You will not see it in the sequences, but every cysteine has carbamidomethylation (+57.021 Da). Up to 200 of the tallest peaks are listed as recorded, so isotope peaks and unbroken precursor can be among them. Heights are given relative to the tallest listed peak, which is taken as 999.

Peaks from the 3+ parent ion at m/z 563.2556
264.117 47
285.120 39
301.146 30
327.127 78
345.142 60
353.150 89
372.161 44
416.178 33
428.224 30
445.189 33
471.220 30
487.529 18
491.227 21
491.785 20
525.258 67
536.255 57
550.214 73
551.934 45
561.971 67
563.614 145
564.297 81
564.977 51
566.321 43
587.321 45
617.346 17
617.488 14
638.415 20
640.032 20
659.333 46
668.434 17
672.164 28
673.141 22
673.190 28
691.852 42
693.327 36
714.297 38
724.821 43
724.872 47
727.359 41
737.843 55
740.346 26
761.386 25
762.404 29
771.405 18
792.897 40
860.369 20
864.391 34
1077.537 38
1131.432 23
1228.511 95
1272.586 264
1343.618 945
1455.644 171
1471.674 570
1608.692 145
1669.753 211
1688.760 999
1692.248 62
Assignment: not identified

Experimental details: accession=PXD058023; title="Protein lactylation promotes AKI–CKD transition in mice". Organism: Mus musculus. Proteolysis was carried out with trypsin. Acquisition instrument: timsTOF Pro. Multiply charged fragments may be listed at their singly charged m/z, since the data were charge-deconvoluted.